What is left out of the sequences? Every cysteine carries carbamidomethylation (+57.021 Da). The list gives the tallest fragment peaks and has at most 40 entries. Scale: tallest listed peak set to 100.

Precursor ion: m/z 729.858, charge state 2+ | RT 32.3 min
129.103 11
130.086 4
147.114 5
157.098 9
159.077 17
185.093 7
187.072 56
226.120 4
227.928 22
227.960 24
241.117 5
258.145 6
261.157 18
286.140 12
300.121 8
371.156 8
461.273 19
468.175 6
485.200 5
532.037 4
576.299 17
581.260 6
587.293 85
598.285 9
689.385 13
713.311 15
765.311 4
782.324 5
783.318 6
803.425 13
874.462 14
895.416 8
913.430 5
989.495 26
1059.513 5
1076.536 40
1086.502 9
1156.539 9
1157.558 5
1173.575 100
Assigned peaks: 147.114 [y1], 261.157 [y2], 461.273 [y4], 576.299 [y5], 689.385 [y6], 803.425 [y7], 874.462 [y8], 989.495 [y9], 1076.536 [y10], 1173.575 [y11], 587.293 [y11++], 187.072 [b2], 286.140 [b3], 129.103 [y1-H2O], 130.086 [y1-NH3], 1059.513 [y10-NH3], 1156.539 [y11-NH3], 159.077 [a2], 258.145 [a3], 157.098 [PS-CO internal], 185.093 [PS internal], 300.121 [PSD internal], 371.156 [PSDA internal], 485.200 [PSDAN internal], 598.285 [PSDANL internal]
Possible identities:
1. DAVPSDANLN[+0.9840]SINK 99%
Modified residues: deamidation on N10; Theoretical neutral mass: 1457.6998 Da; Share of listed intensity explained: 80%; Order taken from the database: D1-A2, S11-I12

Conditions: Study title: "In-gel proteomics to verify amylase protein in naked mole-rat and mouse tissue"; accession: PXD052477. Organisms in this study: Mus musculus and Heterocephalus glaber. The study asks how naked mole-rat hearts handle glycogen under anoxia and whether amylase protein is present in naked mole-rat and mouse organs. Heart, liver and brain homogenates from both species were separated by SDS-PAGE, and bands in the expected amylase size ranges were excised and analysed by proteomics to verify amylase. The peptides come from proteins digested with trypsin. Fragmentation by HCD; spectra measured on Orbitrap Exploris 480.